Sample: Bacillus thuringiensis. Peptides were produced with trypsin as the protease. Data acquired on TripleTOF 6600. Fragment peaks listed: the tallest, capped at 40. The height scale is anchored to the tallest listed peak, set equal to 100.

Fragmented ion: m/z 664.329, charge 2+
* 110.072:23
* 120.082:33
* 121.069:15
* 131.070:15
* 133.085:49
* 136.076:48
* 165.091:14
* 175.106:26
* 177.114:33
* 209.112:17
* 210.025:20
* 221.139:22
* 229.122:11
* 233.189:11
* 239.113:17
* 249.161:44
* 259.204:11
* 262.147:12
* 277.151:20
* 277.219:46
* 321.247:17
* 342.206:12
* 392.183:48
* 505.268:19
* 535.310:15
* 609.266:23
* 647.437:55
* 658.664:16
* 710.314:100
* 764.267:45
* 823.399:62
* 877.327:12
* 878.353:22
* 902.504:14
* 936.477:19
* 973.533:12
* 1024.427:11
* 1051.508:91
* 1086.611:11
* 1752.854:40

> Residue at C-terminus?
Arginine, written R.

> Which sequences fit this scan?
1. YLDLITSMESR | 99%

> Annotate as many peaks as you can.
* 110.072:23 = ?
* 120.082:33 = ?
* 121.069:15 = ?
* 131.070:15 = ?
* 133.085:49 = ?
* 136.076:48 = imm. Y
* 165.091:14 = ?
* 175.106:26 = ?
* 177.114:33 = ?
* 209.112:17 = ?
* 210.025:20 = ?
* 221.139:22 = ?
* 229.122:11 = ?
* 233.189:11 = ?
* 239.113:17 = ?
* 249.161:44 = a2
* 259.204:11 = ?
* 262.147:12 = y2
* 277.151:20 = b2
* 277.219:46 = ?
* 321.247:17 = ?
* 342.206:12 = ?
* 392.183:48 = b3
* 505.268:19 = b4
* 535.310:15 = ?
* 609.266:23 = y5
* 647.437:55 = ?
* 658.664:16 = ?
* 710.314:100 = y6
* 764.267:45 = ?
* 823.399:62 = y7
* 877.327:12 = ?
* 878.353:22 = ?
* 902.504:14 = ?
* 936.477:19 = y8
* 973.533:12 = ?
* 1024.427:11 = ?
* 1051.508:91 = y9
* 1086.611:11 = ?
* 1752.854:40 = ?

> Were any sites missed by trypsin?
No site was missed.

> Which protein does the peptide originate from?
Lysine--tRNA ligase (lysS, Q6HPU0), residues 165 to 175.

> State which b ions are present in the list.
b2, b3 and b4.